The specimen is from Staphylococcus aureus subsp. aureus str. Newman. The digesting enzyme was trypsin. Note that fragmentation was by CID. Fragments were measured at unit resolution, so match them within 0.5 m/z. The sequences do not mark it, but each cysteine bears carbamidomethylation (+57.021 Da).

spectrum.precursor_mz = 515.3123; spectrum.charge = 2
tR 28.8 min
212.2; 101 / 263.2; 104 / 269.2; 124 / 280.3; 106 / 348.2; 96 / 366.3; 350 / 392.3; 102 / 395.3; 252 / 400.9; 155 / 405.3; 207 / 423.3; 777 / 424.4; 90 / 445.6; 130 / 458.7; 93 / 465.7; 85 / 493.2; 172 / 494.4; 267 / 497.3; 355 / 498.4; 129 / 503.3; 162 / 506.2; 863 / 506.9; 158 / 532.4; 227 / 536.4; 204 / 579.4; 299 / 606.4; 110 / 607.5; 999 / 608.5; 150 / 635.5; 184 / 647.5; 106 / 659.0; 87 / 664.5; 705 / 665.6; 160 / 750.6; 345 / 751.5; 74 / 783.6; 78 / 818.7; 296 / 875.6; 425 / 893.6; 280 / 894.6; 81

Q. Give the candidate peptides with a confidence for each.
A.
* IR(+10.01)DVIGPGGK(+8.01) - 0.99

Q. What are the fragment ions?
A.
- y2, 212.2
- b2-NH3, 263.2
- y3 or y6^2, 269.2
- b2, 280.3
- y4-H2O, 348.2
- y4, 366.3
- b3, 395.3
- y5, 423.3
- y5 iso1, 424.4
- b4, 494.4
- precursor-H2O^2, 506.2
- y6, 536.4
- b5, 607.5
- b5 iso1, 608.5
- y7, 635.5
- b6-NH3, 647.5
- b6, 664.5
- b6 iso1, 665.6
- y8, 750.6
- y8 iso1, 751.5
- b8, 818.7
- b9, 875.6

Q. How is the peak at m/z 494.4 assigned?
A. The m/z 494.4 peak is b4, meaning the first 4 residues (IRDV), charge 1+.